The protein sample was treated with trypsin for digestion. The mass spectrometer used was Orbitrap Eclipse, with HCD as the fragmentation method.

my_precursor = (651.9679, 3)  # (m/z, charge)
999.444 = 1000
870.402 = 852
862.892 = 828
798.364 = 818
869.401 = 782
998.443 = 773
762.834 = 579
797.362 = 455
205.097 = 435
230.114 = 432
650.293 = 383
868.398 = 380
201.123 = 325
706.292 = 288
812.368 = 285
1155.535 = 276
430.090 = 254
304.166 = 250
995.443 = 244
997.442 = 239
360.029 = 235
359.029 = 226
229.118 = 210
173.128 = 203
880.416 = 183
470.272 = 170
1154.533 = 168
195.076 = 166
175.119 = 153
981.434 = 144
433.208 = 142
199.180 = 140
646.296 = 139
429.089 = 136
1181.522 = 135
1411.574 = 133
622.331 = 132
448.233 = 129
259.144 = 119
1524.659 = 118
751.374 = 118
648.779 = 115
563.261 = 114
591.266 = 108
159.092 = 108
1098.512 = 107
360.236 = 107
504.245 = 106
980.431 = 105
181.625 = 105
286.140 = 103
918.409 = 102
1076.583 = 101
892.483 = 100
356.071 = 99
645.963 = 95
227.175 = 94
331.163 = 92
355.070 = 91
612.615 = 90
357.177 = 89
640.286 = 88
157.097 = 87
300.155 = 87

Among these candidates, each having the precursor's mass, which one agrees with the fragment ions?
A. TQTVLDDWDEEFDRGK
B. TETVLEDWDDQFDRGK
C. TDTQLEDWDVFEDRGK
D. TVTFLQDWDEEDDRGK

Choice A (TQTVLDDWDEEFDRGK). The number of matched b and y ions is 16 for A, 4 for B, 3 for C and 2 for D.

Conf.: very strong
Annotated peaks:
  360.236 y3
  622.331 y5
  751.374 y6
  880.416 y7
  995.443 y8
  1181.522 y9
  591.266 y9^2
  648.779 y10^2
  1411.574 y11
  706.292 y11^2
  1524.659 y12
  762.834 y12^2
  812.368 y13^2
  862.892 y14^2
  230.114 b2
  331.163 b3
  918.409 y15-NH3^2
  645.963 p-H2O^3
  646.296 p-NH3^3
  159.092 immonium W
Likely interfering peptide: FGVEAFSDC(cam)LR [z=2] - y1 175.119, b2 205.097, b3 304.166, b4 433.208, y3 448.233, b5 504.245, y4 563.261, y5 650.293, y6 797.362, y7 868.398, y8 997.442